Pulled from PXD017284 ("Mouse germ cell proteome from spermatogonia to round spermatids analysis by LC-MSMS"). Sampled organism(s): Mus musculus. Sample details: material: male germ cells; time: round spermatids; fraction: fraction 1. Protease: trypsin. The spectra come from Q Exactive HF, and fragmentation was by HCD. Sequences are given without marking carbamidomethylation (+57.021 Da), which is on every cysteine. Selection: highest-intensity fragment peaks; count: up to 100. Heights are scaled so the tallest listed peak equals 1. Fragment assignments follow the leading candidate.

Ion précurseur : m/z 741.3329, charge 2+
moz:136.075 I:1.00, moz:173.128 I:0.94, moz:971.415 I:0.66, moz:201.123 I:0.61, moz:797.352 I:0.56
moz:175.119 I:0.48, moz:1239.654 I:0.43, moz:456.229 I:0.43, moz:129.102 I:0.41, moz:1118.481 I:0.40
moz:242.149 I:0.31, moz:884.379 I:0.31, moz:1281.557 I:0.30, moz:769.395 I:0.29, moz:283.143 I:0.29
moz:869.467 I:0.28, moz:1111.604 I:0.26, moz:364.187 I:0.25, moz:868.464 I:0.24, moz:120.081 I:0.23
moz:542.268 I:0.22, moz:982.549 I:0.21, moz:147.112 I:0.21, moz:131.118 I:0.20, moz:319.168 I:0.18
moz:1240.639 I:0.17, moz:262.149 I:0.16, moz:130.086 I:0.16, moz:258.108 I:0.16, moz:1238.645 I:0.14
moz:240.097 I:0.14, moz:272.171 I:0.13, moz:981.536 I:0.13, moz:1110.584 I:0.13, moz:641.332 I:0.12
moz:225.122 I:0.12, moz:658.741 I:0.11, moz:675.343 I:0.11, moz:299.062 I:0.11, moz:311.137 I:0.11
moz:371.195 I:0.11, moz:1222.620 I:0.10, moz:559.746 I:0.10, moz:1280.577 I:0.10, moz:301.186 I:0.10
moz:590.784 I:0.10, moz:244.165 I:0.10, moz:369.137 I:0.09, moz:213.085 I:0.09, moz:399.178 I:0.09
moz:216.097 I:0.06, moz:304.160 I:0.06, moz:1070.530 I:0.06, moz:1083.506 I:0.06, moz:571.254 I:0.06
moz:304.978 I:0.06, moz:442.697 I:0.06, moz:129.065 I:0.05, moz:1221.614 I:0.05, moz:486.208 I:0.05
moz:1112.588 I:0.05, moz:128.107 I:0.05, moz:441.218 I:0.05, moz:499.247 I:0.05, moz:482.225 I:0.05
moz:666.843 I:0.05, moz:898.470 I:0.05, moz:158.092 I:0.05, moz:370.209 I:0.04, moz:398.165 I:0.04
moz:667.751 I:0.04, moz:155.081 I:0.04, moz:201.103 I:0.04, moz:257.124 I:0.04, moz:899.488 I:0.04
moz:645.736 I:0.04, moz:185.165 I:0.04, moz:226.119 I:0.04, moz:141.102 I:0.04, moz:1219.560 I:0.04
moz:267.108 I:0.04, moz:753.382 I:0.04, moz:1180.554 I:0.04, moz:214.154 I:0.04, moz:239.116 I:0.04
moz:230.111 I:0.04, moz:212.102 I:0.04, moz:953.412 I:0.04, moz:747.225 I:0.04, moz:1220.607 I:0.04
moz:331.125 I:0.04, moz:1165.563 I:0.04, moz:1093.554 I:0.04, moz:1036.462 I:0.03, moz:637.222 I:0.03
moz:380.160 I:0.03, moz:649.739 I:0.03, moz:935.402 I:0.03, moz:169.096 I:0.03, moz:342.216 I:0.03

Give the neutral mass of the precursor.
In daltons, 1480.651, from (m/z − 1.00728) × 2.

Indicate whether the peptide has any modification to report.
No, there is none to report.

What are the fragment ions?
* 120.081 = imm. F
* 136.075 = imm. Y
* 158.092 = y1-NH3
* 173.128 = a2
* 175.119 = y1
* 201.123 = b2
* 283.143 = int YF-CO
* 311.137 = int YF
* 319.168 = y3
* 364.187 = b3
* 399.178 = y7^2+
* 442.697 = y8^2+
* 456.229 = y4
* 486.208 = y9^2+
* 559.746 = y10^2+
* 571.254 = y5
* 797.352 = y7
* 884.379 = y8
* 953.412 = y9-H2O
* 971.415 = y9
* 1118.481 = y10
* 1281.557 = y11

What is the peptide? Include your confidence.
  SIYFSSPEDHSGR | confident, 99%
Probable co-eluting peptide: LQQELVQVTHER/2 at m/z 740.40, with b2 242.149, y2 304.160, b3 370.209, y3 441.218, b4 499.247, y4 542.268, y5 641.332, y6 769.395, y7 868.464, y9 1110.584, y10 1238.645